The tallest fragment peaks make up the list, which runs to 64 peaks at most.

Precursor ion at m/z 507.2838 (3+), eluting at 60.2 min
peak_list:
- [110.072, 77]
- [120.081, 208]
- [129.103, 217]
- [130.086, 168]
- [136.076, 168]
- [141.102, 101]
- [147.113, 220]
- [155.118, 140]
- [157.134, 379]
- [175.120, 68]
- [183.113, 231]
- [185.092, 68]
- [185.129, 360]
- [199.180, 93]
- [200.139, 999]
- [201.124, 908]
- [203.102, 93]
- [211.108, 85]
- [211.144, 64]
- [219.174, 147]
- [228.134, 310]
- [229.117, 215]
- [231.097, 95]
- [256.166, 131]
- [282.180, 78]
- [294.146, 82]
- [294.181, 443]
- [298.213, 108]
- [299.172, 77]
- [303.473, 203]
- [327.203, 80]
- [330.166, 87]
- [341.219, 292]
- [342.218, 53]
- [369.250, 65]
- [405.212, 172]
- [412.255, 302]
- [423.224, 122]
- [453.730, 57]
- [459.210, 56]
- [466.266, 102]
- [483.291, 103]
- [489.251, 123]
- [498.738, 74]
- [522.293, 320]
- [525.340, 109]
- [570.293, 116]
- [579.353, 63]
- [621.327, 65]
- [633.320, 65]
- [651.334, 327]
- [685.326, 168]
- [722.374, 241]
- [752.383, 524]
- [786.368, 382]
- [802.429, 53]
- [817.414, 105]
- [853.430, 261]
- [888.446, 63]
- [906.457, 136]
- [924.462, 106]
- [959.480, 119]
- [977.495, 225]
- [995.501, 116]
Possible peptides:
  NLLAIAATTEVEFK [99%]
Mods: none
Precursor error: +0.1 ppm
Share of listed intensity explained: 73%
Bonds covered: 12 of 13
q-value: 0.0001
From protein: Large ribosomal subunit protein uL10 (RpLP0, P19889)
Position in protein: 247-260
Taxon: Drosophila melanogaster
Order taken from the database: N1-L2
Marked peaks: a2 (200.139), internal EV-CO (201.124), y6 (752.383), y2 (294.181), internal LA-CO (157.134), internal LA (185.129), y5 (651.334), y4 (522.293), b2 (228.134), b4 (412.255), b3 (341.219), y7 (853.430), y9-H2O (977.495), y1 (147.113), y1-H2O (129.103), internal EV (229.117), immonium F (120.081), y3-H2O (405.212), y1-NH3 (130.086), y8-H2O (906.457), internal AIA (256.166), y9-H2O^2 (489.251), y3 (423.224), y9 (995.501), b5 (525.340), internal LLA (298.213), y8 (924.462), internal TE (231.097), internal TT (203.102), internal TEV (330.166), b2-NH3 (211.108), internal AIAA (327.203), internal TT-H2O (185.092), internal LAIA (369.250), y5-H2O (633.320), b6-NH3 (579.353), y8-H2O^2 (453.730), internal TEVE (459.210)

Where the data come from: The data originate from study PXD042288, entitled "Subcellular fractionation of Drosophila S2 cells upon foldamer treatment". This one is from Drosophila melanogaster. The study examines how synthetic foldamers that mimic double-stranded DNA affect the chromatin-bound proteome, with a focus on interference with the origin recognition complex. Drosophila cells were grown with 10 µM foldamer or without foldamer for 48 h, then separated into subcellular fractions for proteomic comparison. Experimental condition: material: cultured cells; medium: Schneider's Drosophila medium; time: 48 h. Proteolytic enzyme: trypsin. Instrument = Q Exactive HF; fragmentation = HCD.